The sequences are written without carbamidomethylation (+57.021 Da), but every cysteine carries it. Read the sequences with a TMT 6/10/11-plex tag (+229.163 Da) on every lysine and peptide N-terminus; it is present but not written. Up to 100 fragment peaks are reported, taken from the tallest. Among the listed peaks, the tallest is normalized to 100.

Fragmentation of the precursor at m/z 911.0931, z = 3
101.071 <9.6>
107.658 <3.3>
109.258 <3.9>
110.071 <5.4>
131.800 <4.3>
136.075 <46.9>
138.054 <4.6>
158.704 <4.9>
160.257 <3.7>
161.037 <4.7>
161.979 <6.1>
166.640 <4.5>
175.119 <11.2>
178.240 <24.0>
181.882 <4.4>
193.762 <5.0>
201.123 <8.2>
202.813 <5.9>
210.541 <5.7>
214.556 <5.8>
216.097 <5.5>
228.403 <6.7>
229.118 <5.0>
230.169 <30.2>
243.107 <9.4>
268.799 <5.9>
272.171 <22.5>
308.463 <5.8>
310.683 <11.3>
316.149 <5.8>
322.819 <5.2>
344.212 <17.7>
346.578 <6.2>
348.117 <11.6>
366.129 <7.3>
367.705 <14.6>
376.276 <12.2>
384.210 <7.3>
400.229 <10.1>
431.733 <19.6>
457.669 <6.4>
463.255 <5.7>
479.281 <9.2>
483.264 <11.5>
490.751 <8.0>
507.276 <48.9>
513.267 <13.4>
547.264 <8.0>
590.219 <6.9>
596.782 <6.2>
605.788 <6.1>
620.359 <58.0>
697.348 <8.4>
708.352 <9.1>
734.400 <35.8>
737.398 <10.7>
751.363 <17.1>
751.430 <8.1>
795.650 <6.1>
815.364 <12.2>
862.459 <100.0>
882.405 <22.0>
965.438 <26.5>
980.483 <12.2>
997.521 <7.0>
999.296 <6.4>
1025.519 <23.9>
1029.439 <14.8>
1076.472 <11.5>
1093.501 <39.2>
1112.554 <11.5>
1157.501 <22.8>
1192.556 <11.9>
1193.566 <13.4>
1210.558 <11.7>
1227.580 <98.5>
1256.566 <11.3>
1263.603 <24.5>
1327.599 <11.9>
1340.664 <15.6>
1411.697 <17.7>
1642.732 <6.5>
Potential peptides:
1. NYINQYSDIAVQM(+15.99)MMHM(+15.99)QPR | possible, 50%
2. NYINQYSDIAVQMM(+15.99)MHM(+15.99)QPR | possible, 45%
Too few site-determining ions to place the modification firmly.
From protein: Prosaposin (PSAP, A0ABI7YHN0)
Observed mass: 2730.257 Da
Interpreted peaks (top candidate): 175.12 (y1) | 272.17 (y2) | 400.23 (y3) | 547.26 (y4) | 815.36 (y6) | 344.21 (b1) | 507.28 (b2) | 620.36 (b3) | 734.40 (b4) | 862.46 (b5) | 1025.52 (b6) | 1112.55 (b7) | 1227.58 (b8) | 1340.66 (b9) | 1411.70 (b10) | 483.26 (y4-CH4SO) | 751.36 (y6-CH4SO) | 882.41 (y7-CH4SO) | 1029.44 (y8-CH4SO) | 1157.50 (y9-CH4SO) | 1256.57 (y10-CH4SO) | 1327.60 (y11-CH4SO) | 1210.56 (b8-NH3) | 479.28 (a2) | 997.52 (a6) | 201.12 (internal DI-CO) | 229.12 (internal DI) | 243.11 (internal NQ) | 316.15 (internal SDI) | 348.12 (internal YSD-H2O) | 366.13 (internal YSD) | 101.07 (immonium Q) | 110.07 (immonium H) | 136.08 (immonium Y) | 230.17 (cleaved tag)

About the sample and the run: Sample origin: Felis catus. Sample details: material: kidney cortex. For digestion, trypsin was used. Acquisition was done on Orbitrap Fusion Lumos.